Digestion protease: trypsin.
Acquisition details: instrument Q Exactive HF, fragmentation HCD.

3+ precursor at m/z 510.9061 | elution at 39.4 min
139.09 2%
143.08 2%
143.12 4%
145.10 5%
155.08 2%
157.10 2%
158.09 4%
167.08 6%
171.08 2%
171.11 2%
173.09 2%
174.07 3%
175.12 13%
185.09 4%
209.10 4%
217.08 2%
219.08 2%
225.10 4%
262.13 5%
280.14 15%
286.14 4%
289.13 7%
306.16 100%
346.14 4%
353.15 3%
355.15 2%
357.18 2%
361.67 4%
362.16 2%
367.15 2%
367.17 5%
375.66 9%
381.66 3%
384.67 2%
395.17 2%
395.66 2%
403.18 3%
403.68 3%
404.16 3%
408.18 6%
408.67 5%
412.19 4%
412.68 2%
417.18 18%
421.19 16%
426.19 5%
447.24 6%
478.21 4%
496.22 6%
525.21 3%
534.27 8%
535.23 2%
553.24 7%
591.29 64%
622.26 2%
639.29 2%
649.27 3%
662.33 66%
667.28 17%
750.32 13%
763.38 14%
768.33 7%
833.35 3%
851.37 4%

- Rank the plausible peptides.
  {"AAHSEGNTTAGLDMR": "confident"}

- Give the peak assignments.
  143.08 is b2, 143.12 is internal GL-CO, 145.10 is internal TA-CO, 155.08 is internal TA-H2O, 158.09 is y1-NH3, 171.11 is internal GL, 173.09 is internal TA, 175.12 is y1, 209.10 is internal AH, 217.08 is internal SE, 225.10 is internal HS, 262.13 is b3-H2O, 280.14 is b3, 286.14 is internal GLD, 289.13 is y2-NH3, 306.16 is y2, 357.18 is internal AGLD, 367.17 is b4, 375.66 is b8-H2O^2, 384.67 is b8^2, 404.16 is y3-NH3, 417.18 is internal GLDM, 421.19 is y3, 426.19 is b9-H2O^2, 478.21 is b5-H2O, 496.22 is b5, 534.27 is y4, 535.23 is b6-H2O, 553.24 is b6, 591.29 is y5, 639.29 is a7, 649.27 is b7-H2O, 662.33 is y6, 667.28 is b7, 750.32 is b8-H2O, 763.38 is y7, 768.33 is b8, 851.37 is b9-H2O

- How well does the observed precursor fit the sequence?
  The calculated value is m/z 510.9037, and the resulting error is +4.7 ppm.

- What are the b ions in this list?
  b2, b3, b4, b5, b6, b7 and b8.

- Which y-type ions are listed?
  y1, y2, y3, y4, y5, y6 and y7.